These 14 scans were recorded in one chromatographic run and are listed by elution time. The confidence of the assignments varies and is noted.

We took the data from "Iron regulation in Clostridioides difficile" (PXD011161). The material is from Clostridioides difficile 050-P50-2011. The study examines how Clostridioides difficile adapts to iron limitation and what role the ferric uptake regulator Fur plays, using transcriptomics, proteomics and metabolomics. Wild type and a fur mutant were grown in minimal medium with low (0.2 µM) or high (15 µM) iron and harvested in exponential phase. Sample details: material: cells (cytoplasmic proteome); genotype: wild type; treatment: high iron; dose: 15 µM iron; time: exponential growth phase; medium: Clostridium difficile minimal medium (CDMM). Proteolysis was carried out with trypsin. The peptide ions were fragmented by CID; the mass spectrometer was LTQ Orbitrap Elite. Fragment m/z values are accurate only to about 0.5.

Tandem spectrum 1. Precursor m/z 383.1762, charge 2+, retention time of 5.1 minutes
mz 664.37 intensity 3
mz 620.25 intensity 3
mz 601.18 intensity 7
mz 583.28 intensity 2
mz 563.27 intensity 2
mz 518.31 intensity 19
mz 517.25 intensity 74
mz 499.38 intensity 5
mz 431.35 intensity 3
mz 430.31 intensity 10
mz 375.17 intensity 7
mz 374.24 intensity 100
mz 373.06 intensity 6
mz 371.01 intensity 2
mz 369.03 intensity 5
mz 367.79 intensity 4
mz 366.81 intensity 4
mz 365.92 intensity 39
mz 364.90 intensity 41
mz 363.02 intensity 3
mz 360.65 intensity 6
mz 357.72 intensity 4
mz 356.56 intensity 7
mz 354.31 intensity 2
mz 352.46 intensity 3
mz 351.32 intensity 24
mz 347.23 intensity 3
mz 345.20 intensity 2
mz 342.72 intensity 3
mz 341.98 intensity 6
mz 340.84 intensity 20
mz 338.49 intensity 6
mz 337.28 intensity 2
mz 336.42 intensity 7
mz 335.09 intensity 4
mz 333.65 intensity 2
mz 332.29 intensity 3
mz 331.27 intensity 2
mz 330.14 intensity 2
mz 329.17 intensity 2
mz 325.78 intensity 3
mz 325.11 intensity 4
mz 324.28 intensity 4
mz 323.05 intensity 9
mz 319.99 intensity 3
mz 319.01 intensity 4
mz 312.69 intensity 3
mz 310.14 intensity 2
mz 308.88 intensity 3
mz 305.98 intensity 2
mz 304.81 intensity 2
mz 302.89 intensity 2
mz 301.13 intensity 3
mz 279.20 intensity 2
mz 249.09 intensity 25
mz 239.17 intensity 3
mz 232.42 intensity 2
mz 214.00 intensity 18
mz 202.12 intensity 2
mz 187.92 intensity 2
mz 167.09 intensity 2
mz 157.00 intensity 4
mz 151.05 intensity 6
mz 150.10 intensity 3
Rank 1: TM(ox)SGPEK - tentative, 55%; anything else - tentative, 45%
Peak identities: y3 373.06, y4 430.31, y5 517.25, y6 664.37, b2 249.09, b6-H2O 601.18, prec-H2O^2 374.24, y4 M+1 431.35, y5 M+1 518.31

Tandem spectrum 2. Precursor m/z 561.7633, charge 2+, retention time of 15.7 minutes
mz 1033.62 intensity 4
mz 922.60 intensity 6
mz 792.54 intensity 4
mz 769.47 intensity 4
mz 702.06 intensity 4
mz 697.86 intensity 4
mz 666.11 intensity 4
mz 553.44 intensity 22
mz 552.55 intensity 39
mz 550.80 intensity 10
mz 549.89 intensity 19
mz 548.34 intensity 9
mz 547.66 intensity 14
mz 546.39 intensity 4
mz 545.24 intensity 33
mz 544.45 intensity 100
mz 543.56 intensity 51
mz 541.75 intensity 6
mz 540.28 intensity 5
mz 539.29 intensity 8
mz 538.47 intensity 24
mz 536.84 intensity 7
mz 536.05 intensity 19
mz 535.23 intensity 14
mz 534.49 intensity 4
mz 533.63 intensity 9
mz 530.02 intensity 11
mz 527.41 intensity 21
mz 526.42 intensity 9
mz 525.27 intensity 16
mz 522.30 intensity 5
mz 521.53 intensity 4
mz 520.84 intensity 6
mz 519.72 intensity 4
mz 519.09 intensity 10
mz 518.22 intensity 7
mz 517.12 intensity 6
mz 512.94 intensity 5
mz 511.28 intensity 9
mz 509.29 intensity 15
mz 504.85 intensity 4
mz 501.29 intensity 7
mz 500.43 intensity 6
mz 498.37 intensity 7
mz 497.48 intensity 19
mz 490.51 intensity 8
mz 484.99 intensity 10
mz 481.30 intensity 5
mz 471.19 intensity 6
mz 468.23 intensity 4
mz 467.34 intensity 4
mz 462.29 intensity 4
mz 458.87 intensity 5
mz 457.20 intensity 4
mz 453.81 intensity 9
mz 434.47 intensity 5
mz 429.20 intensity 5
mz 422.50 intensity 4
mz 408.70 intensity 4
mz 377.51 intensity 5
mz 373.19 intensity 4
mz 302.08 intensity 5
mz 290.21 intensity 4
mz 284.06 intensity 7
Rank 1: no confident match

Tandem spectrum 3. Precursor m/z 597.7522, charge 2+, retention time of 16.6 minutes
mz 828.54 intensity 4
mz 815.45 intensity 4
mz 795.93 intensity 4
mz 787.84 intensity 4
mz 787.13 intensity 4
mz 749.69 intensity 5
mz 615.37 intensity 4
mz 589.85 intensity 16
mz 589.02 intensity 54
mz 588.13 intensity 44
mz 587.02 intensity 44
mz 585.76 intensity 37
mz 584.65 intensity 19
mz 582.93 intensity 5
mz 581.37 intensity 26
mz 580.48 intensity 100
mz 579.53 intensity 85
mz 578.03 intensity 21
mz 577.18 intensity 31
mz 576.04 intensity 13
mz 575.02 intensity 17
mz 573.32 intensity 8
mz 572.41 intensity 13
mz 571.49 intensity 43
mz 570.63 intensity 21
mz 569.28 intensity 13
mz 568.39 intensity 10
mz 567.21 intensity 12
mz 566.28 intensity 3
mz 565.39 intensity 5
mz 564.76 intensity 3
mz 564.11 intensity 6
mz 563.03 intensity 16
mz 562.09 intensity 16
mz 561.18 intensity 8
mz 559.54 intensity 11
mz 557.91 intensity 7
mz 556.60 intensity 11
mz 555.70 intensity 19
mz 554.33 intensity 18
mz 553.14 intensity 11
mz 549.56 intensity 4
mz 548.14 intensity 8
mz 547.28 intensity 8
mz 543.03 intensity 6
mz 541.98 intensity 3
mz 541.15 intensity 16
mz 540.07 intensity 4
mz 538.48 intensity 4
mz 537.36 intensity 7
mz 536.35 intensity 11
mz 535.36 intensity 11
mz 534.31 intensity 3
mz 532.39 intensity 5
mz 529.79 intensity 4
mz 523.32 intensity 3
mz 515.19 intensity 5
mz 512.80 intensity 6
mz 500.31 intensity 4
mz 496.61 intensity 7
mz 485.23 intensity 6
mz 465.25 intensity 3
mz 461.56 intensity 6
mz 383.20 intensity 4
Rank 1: no confident match

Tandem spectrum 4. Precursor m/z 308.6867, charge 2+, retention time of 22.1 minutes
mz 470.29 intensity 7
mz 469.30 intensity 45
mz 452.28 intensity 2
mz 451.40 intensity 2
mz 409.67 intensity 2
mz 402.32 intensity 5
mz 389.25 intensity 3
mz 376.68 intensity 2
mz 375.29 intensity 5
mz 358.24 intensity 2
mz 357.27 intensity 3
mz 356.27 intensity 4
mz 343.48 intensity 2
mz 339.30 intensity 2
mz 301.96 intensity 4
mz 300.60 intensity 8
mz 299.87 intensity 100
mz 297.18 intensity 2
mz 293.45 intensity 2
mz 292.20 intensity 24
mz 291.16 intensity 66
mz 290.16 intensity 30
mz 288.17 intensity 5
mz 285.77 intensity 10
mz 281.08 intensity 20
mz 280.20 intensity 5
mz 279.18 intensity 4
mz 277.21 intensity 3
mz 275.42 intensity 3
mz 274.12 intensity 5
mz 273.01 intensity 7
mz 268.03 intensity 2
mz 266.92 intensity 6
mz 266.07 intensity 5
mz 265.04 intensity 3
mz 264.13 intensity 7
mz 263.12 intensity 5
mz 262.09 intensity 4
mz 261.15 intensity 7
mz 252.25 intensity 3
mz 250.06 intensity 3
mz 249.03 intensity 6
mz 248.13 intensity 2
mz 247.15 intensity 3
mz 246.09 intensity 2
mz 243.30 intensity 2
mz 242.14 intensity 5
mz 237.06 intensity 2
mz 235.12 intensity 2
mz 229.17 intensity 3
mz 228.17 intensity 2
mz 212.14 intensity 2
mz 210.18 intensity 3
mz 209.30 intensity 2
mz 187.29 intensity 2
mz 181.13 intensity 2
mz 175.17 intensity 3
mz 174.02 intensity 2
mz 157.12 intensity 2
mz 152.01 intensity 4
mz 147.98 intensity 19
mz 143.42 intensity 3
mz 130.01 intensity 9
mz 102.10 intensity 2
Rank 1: unassigned

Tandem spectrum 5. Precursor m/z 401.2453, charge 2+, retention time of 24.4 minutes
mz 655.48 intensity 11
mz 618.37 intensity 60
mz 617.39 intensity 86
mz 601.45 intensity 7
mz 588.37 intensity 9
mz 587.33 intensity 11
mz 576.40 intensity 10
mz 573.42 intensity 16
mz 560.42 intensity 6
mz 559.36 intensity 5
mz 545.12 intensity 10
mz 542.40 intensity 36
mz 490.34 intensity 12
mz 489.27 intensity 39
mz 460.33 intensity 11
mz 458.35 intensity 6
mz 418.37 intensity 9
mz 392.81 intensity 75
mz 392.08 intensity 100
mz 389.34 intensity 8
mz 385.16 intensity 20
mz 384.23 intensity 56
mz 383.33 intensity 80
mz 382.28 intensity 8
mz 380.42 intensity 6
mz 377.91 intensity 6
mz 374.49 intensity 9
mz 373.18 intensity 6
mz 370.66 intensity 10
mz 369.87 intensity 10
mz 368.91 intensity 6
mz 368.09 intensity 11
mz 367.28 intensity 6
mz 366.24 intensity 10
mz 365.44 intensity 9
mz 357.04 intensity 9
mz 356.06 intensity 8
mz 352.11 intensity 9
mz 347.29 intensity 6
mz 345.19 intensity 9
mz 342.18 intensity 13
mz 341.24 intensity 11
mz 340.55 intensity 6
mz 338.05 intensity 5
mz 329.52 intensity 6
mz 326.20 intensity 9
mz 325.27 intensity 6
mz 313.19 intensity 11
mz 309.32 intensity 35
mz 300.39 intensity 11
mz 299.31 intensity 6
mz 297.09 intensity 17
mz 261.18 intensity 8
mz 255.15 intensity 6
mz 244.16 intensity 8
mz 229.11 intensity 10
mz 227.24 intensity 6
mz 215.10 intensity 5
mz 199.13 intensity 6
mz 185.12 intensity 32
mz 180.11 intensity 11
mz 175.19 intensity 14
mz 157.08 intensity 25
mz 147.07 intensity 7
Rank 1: no confident match

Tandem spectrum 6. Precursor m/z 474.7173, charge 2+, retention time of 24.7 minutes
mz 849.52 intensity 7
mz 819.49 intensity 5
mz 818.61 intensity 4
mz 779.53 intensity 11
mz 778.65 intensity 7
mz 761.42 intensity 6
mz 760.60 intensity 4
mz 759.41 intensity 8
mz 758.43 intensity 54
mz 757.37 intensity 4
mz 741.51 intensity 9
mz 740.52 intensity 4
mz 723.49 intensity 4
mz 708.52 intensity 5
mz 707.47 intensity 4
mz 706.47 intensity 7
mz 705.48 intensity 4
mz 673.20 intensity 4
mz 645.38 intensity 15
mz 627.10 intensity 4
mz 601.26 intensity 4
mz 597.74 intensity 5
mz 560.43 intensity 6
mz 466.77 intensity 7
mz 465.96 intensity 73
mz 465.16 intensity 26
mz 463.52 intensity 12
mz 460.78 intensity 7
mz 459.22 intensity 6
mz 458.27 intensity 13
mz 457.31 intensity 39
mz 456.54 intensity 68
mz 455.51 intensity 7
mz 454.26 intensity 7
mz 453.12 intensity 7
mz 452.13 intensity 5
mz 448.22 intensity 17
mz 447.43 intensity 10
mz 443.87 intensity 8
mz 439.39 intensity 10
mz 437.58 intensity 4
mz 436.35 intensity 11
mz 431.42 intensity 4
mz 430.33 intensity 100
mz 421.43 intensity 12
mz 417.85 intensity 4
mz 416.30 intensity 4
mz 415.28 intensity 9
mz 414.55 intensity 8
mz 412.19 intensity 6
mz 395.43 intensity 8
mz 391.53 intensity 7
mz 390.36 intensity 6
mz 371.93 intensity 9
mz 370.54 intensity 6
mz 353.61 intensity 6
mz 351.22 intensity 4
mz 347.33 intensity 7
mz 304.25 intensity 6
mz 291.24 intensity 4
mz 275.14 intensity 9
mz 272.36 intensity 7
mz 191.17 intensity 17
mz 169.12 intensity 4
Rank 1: QNEDGTITA - tentative, 40%; anything else - tentative, 60%
Peak identities: y2 191.17, y3 304.25, y7 706.47, b6 645.38, b7 758.43, b7-H2O 740.52, b7-NH3 741.51, prec-H2O^2 465.96, y7 M+1 707.47, b7 M+1 759.41

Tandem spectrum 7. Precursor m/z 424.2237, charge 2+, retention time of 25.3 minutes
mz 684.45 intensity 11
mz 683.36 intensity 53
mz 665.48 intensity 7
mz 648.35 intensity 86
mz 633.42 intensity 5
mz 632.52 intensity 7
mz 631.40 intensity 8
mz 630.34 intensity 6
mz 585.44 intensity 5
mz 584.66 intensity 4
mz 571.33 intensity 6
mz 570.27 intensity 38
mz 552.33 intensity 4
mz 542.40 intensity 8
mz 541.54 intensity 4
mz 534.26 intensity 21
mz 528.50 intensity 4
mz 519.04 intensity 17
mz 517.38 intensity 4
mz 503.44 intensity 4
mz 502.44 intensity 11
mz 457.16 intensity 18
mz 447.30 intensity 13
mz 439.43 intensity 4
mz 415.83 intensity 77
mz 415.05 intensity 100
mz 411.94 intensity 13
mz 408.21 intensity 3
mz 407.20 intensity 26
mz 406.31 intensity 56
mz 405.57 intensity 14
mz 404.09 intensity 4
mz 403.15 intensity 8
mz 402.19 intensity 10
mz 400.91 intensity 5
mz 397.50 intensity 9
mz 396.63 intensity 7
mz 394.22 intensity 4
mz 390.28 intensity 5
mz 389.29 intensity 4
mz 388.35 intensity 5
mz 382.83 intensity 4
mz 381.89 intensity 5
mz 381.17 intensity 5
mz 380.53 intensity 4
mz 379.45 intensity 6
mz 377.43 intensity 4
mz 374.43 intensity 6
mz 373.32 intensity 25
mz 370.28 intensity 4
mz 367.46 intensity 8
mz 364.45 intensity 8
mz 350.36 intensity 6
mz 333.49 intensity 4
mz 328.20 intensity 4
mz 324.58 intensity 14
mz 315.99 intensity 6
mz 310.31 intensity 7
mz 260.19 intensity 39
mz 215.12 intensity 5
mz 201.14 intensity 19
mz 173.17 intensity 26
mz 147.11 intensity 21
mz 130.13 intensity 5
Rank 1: ESEEIIK - good, 85%; anything else - speculative, 15%
Peak identities: y1 147.11, y2 260.19, y3 373.32, y4 502.44, y5 631.40, y1-NH3 130.13, b3-H2O 328.20, b4-H2O 457.16, b5-H2O 570.27, b6-H2O 683.36, prec-H2O^2 415.05, y3 M+1 374.43, y4 M+1 503.44, b5-H2O M+1 571.33, b6-H2O M+1 684.45

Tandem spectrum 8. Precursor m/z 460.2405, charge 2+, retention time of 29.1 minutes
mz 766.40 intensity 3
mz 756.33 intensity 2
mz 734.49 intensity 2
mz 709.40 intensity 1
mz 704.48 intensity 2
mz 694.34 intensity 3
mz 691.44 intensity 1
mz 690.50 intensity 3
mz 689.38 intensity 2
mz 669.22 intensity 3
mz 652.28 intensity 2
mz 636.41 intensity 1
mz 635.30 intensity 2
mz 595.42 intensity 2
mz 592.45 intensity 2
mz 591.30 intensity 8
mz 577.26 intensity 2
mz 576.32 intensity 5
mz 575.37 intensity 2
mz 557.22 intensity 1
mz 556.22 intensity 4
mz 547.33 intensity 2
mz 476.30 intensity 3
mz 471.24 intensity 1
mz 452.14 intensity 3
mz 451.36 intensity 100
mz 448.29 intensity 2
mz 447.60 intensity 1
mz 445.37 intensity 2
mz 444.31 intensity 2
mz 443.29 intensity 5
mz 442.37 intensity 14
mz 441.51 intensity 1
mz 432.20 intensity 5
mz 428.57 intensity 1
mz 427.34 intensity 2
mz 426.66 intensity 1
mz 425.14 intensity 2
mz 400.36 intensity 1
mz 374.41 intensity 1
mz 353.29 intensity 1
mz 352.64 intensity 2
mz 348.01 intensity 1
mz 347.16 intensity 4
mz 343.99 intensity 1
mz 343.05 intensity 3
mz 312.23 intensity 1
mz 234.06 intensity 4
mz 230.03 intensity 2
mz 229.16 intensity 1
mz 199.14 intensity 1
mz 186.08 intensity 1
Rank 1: QSIDELSK - good, 90%
Peak identities: y2 234.06, y3 347.16, y4 476.30, y5 591.30, y6 704.48, b4-NH3 427.34, b5-NH3 556.22, b6-NH3 669.22, b7-NH3 756.33, prec-H2O^2 451.36, b5-NH3 M+1 557.22, y5 M+1 592.45

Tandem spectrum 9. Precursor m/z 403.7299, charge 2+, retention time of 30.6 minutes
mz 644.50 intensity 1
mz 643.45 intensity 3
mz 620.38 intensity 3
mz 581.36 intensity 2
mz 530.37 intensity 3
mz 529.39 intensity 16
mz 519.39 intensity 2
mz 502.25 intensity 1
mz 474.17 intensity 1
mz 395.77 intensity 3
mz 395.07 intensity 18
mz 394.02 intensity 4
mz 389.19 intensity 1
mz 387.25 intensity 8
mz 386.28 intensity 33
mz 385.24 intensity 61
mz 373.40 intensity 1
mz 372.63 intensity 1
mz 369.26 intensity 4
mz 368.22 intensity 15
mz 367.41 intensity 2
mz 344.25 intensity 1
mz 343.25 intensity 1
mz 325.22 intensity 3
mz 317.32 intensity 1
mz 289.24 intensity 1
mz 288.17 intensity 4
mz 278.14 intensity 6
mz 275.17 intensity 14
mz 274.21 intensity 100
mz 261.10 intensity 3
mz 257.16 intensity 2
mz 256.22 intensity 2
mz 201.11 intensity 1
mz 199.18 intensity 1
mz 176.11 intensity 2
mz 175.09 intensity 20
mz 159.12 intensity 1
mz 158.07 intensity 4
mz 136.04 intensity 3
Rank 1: no reliable match

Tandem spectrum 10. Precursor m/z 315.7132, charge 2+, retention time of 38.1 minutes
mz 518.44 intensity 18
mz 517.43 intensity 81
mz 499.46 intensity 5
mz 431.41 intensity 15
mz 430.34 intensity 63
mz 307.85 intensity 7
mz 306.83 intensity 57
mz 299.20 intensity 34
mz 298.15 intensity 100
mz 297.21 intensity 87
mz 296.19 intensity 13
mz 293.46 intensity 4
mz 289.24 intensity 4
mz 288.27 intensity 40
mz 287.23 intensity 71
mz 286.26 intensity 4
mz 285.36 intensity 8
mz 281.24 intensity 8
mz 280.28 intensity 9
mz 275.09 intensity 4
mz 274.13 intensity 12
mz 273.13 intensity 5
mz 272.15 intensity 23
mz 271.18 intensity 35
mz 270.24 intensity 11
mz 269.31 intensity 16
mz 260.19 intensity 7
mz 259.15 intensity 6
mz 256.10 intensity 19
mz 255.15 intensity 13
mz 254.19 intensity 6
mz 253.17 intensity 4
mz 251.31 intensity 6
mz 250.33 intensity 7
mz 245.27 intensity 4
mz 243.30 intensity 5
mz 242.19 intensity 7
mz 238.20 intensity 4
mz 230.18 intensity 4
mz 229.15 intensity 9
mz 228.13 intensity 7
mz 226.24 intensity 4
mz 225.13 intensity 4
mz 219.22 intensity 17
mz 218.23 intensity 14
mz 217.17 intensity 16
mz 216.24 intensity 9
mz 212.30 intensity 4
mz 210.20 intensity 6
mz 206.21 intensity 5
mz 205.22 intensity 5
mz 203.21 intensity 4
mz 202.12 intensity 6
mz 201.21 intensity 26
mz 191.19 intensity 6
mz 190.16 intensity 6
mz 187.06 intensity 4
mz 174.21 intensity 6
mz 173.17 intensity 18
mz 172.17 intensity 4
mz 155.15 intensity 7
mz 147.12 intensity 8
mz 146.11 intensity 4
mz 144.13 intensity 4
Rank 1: unknown

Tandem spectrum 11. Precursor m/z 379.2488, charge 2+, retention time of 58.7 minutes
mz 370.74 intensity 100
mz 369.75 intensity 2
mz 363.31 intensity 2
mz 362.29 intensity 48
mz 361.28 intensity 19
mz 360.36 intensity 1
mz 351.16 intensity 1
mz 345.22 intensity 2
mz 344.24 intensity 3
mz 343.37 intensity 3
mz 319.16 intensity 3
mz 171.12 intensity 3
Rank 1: none found

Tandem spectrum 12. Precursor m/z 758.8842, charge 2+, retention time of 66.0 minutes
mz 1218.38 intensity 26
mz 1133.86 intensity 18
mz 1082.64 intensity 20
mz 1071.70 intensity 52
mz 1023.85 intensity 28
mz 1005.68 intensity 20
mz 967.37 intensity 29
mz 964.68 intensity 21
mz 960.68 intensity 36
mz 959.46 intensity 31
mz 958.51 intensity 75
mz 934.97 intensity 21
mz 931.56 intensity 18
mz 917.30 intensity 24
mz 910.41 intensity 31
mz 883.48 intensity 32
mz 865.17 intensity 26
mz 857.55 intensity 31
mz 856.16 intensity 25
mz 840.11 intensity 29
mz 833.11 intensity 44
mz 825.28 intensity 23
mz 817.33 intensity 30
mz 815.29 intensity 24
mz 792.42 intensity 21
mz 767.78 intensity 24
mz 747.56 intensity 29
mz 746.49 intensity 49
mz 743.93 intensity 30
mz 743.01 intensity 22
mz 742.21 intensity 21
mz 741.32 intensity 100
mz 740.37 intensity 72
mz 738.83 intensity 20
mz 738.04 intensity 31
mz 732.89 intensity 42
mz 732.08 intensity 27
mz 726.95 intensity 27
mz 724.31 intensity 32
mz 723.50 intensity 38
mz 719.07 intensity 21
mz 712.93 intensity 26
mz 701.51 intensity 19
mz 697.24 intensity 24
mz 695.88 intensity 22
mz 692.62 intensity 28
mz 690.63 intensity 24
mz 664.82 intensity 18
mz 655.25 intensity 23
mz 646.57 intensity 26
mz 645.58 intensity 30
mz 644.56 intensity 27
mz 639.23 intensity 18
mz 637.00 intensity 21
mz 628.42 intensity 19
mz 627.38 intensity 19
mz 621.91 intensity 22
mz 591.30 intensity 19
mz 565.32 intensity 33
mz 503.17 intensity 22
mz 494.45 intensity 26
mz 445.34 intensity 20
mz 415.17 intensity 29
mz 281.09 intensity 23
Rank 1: no peptide assigned

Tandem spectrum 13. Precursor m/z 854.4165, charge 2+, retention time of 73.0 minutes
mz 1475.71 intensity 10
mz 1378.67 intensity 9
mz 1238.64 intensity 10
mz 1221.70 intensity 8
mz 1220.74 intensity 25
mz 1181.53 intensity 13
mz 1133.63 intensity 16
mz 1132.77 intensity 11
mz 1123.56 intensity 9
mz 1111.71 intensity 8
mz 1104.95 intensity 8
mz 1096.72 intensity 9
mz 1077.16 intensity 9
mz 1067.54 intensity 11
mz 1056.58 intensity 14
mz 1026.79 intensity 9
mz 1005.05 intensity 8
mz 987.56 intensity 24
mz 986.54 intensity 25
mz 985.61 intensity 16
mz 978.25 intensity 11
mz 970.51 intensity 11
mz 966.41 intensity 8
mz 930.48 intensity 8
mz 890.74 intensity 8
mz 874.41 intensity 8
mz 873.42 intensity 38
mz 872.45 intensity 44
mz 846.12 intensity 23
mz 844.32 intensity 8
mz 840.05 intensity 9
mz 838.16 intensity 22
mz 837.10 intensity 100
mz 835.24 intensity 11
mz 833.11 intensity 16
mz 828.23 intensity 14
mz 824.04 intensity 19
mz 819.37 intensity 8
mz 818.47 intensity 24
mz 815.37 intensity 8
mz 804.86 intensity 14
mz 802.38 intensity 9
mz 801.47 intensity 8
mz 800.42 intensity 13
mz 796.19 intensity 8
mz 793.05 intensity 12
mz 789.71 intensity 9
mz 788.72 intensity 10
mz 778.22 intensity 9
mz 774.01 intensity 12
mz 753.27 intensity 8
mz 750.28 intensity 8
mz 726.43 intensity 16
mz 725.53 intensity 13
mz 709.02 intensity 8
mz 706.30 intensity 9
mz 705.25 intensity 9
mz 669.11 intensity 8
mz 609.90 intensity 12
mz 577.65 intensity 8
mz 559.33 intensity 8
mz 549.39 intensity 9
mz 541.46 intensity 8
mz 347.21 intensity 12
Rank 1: unidentified

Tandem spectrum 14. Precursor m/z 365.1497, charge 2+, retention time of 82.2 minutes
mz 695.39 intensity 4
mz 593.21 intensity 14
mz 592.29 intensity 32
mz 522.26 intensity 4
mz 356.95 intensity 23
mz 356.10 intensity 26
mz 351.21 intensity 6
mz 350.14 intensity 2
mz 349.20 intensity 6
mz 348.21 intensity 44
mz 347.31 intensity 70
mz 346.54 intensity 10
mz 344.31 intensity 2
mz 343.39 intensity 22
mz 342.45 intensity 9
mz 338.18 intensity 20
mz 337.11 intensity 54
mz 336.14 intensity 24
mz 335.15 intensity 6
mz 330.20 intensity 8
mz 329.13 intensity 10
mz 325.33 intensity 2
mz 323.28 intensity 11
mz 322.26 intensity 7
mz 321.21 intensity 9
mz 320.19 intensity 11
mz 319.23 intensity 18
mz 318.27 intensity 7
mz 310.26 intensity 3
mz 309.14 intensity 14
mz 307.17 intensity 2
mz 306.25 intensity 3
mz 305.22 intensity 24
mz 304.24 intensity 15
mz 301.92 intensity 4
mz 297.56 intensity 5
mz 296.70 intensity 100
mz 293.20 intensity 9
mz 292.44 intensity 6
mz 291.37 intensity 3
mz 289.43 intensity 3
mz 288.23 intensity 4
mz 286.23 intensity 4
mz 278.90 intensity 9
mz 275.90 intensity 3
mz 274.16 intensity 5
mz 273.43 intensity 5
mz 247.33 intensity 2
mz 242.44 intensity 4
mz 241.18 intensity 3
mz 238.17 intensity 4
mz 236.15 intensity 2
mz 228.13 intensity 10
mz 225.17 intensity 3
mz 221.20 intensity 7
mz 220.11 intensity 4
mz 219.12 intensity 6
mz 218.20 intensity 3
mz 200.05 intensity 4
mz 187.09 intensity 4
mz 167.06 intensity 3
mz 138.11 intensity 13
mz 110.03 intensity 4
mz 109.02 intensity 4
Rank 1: unknown